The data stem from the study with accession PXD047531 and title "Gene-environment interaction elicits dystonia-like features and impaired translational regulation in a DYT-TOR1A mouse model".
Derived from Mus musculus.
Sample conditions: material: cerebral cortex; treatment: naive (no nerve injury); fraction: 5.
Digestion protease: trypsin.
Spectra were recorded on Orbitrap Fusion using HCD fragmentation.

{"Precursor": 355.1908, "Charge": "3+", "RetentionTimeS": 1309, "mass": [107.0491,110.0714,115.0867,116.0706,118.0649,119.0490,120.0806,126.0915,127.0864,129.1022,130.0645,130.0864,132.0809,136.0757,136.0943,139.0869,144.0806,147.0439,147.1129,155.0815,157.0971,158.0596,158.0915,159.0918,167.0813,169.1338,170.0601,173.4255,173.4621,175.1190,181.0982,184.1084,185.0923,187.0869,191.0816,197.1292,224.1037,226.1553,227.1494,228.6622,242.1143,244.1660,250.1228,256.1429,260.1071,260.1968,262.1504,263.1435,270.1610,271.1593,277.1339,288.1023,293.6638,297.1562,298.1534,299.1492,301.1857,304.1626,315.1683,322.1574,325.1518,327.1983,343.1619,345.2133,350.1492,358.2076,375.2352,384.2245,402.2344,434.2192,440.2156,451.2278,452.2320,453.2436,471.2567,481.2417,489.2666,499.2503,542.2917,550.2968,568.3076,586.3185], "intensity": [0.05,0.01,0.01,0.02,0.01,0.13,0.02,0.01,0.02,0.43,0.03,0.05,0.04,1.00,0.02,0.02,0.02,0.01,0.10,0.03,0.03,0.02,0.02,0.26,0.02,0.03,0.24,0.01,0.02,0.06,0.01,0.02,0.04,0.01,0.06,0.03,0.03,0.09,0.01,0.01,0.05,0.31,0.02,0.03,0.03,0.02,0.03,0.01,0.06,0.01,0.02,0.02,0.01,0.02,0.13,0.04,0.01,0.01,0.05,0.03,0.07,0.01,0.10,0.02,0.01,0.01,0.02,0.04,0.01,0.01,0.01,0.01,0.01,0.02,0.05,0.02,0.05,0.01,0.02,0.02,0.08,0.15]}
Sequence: YWKPSGTPK
Confidence: 0.99
Modified residues: none
Molecular formula: C51H74N12O13
Mass error: +0.7 ppm
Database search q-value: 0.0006
Protein: Monoglyceride lipase (Mgll, O35678)
Location: 34-42
Protein's organism: Mus musculus
Neutral mass: 1062.551 Da
Order taken from the database: Y1-W2
Identified fragments:
- y1-H2O, 129.1022
- y1-NH3, 130.0864
- imm. Y, 136.0757
- y1, 147.1129
- internal PS-CO, 157.0971
- imm. W, 159.0918
- internal PS-H2O, 167.0813
- internal PS, 185.0923
- internal PSG-H2O, 224.1037
- y2-H2O, 226.1553
- internal PSG, 242.1143
- y2, 244.1660
- y6^2, 293.6638
- a2, 322.1574
- internal PSGT, 343.1619
- y3, 345.2133
- b2, 350.1492
- y4-H2O, 384.2245
- y4, 402.2344
- internal PSGTP, 440.2156
- y5-H2O, 471.2567
- y5, 489.2666
- y6-H2O, 568.3076
- y6, 586.3185